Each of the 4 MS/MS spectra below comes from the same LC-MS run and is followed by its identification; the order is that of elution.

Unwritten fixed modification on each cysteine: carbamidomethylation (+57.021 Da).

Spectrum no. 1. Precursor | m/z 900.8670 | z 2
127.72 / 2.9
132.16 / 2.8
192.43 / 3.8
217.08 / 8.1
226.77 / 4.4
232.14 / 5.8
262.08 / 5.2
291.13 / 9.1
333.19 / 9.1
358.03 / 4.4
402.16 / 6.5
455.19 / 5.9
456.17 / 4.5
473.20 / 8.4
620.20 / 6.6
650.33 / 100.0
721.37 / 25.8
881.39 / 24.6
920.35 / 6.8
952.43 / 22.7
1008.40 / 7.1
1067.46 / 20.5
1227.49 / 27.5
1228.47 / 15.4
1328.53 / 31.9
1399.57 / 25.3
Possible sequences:
1. TDGQATCDACAPGYTGR 99%
Calculated monoisotopic mass: 1799.7203 Da
Precursor error: -0.5 ppm
Explained intensity: 86%
Taxon: Homo sapiens
Fragment ions: 650.33 = y6 | 1328.53 = y12 | 1227.49 = y11 | 721.37 = y7 | 1399.57 = y13 | 881.39 = y8 | 952.43 = y9 | 1067.46 = y10 | 333.19 = y3 | 473.20 = b5 | 217.08 = b2 | 920.35 = b9 | 402.16 = b4 | 455.19 = b5-H2O | 232.14 = y2 | 262.08 = internal-TC | 456.17 = b5-NH3

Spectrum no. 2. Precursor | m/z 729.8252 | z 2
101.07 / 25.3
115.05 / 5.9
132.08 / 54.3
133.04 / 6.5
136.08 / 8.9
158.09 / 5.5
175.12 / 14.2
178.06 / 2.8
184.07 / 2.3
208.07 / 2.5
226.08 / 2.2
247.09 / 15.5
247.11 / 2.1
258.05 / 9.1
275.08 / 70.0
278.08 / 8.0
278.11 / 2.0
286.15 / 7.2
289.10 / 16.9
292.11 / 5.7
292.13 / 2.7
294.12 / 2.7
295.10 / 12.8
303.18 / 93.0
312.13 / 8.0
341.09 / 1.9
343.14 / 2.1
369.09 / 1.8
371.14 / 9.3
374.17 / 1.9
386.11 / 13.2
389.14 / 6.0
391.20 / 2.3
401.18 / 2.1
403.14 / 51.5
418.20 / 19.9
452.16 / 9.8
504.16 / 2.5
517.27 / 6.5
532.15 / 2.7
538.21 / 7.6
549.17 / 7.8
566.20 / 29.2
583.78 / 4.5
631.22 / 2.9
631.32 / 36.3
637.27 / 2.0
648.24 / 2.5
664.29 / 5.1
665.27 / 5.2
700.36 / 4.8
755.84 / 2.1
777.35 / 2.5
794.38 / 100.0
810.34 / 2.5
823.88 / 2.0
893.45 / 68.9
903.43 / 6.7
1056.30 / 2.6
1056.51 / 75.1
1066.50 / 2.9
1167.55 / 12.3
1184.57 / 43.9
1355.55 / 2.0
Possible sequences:
1. NCQYVYNVDQR 99%
Calculated monoisotopic mass: 1457.6358 Da
Precursor error: +0.1 ppm
Explained intensity: 82%
Taxon: Homo sapiens
Fragment ions: 794.38 = y6 | 303.18 = y2 | 1056.51 = y8 | 275.08 = b2 | 893.45 = y7 | 403.14 = b3 | 1184.57 = y9 | 631.32 = y5 | 566.20 = b4 | 101.07 = Q immonium | 418.20 = y3 | 289.10 = internal-CQ | 247.09 = a2 | 175.12 = y1 | 386.11 = b3-NH3 | 1167.55 = y9-NH3 | 452.16 = internal-CQY | 258.05 = b2-NH3 | 136.08 = Y immonium | 549.17 = b4-NH3 | 538.21 = a4 | 286.15 = y2-NH3 | 517.27 = y4 | 133.04 = C(cam) immonium | 158.09 = y1-NH3 | 665.27 = b5 | 664.29 = y10-NH3²⁺ | 583.78 = y9-H2O²⁺ | 292.13 = internal-QY | 777.35 = y6-NH3 | 391.20 = internal-QYV | 401.18 = y3-NH3 | 278.11 = internal-YN

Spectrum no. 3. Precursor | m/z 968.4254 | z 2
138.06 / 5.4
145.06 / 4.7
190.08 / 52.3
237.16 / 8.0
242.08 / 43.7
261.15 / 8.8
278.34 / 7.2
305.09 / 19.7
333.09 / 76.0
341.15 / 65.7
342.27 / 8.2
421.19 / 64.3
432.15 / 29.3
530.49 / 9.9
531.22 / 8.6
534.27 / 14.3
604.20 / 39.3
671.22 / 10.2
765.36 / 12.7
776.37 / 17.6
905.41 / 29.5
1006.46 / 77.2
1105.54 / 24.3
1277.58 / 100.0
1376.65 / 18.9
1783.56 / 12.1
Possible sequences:
1. [Acetyl]-GGKDCVGDVTENQICNK 90%
Calculated monoisotopic mass: 1934.8462 Da
Precursor error: -5.2 ppm
Explained intensity: 50%
Taxon: Homo sapiens
Fragment ions: 1277.58 = y11 | 1006.46 = y8 | 421.19 = y3 | 905.41 = y7 | 432.15 = internal-DCVG | 1105.54 = y9 | 1376.65 = y12 | 776.37 = y6 | 534.27 = y4 | 261.15 = y2

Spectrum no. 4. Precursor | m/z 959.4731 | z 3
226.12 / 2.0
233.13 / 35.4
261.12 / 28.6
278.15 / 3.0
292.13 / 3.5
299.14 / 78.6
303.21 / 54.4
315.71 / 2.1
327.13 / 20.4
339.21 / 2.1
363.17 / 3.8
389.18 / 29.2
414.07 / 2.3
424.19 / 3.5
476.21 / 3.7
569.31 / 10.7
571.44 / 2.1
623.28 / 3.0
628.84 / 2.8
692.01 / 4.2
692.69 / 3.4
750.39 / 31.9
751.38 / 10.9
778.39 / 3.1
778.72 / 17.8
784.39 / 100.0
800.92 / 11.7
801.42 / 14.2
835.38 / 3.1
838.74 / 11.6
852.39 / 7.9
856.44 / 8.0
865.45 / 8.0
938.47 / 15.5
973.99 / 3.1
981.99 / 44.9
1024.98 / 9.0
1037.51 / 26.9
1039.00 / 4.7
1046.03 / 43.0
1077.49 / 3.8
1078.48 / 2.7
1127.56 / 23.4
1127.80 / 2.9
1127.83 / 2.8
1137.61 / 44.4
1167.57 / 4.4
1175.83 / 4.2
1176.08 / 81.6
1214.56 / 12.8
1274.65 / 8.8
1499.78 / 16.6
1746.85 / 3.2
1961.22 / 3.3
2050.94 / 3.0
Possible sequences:
1. [Carbamyl]-RYYPYQSFQTPQHPSFLFQDKR 99%
Calculated monoisotopic mass: 2875.3830 Da
Precursor error: +5.0 ppm
Explained intensity: 82%
Taxon: Homo sapiens
Fragment ions: 784.39 = y19³⁺ | 1176.08 = y19²⁺ | 299.14 = internal-YY-CO | 303.21 = y2 | 981.99 = y16²⁺ | 1137.61 = y9 | 1046.03 = y17²⁺ | 233.13 = internal-YP-CO | 750.39 = y12²⁺ | 389.18 = internal-PYQ | 261.12 = internal-YP | 1037.51 = y17-NH3²⁺ | 1127.56 = y18²⁺ | 327.13 = internal-YY | 1499.78 = y12 | 801.42 = y13²⁺ isotope | 800.92 = y13²⁺ | 838.74 = y20³⁺ | 569.31 = y9²⁺ | 856.44 = y14-NH3²⁺ | 1167.57 = y19-NH3²⁺ | 476.21 = internal-PYQS | 292.13 = internal-YQ | 424.19 = internal-YYP | 623.28 = internal-PYQSF | 226.12 = internal-PQ

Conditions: Species sampled: Homo sapiens. Exosomes secreted by four epithelial ovarian cancer cell lines (OVCAR3, OVCAR433, OVCAR5, SKOV3) were profiled by shotgun proteomics to achieve deep coverage. The exosome proteomes were compared with public exosome data and the NCI 60 cell line proteome; each cell line was sampled at different passages with duplicate injections. Ion dissociation was performed by HCD.